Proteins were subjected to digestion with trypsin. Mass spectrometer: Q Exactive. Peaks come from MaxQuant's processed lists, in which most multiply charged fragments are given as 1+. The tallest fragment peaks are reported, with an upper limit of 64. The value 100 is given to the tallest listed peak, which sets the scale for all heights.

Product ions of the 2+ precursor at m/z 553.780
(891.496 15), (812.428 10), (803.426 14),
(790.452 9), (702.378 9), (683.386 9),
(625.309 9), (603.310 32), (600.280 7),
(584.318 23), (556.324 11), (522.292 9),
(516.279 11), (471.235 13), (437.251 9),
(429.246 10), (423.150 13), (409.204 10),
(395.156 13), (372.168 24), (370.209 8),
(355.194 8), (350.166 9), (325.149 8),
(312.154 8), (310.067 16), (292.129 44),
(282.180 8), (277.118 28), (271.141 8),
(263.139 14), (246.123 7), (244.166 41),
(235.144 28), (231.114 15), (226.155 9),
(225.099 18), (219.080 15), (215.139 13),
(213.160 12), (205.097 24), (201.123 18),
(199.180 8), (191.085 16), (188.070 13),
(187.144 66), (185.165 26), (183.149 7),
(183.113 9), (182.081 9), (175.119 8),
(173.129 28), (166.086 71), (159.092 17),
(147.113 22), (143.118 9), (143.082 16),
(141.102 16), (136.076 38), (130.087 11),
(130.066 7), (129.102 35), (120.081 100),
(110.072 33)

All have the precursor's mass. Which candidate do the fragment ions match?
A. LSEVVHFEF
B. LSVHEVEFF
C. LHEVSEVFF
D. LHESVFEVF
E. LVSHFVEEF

Answer: E
For the b and y ions, the match counts are 4 for A, 4 for B, 2 for C, 2 for D and 7 for E.

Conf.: secure
Ion assignments: immonium H 110.072; immonium F 120.081; y1+ 166.086; a2+ 185.165; b2+ 213.160; y2-H2O+ 277.118; b3-H2O+ 282.180; internal SHF 372.168; b4+ 437.251; b8++ 471.235; a5+ 556.324; b5+ 584.318; b6+ 683.386; b7+ 812.428